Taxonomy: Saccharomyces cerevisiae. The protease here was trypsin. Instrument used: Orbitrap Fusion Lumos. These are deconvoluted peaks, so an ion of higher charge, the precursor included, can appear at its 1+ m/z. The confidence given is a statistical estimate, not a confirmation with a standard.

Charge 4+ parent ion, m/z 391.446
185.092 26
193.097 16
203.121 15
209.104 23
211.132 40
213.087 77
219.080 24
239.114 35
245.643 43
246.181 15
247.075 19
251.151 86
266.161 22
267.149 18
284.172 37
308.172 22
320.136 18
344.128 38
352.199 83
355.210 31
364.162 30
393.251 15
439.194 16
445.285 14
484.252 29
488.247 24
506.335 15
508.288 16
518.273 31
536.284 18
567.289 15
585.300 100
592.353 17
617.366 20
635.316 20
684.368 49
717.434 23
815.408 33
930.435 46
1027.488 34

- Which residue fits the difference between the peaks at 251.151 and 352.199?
  The step is 101.048; threonine (T) has residue mass 101.048 and matches it.

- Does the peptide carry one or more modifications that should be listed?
  None.

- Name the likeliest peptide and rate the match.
  IHTPSPDMVTEAHK (99%)

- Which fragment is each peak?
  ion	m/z
y5	585.300
b2	251.151
b3	352.199
int PD	213.087
y6	684.368
y8	930.435
int PDM	344.128
y2	284.172
int HT	239.114
y9	1027.488
y7	815.408
y3	355.210
b5-H2O	518.273
y4	484.252
int PS	185.092
int DM-CO	219.080
int AH	209.104
y2-H2O	266.161
int DM	247.075
b5	536.284
a5	508.288
int TEAH	439.194
y5-H2O	567.289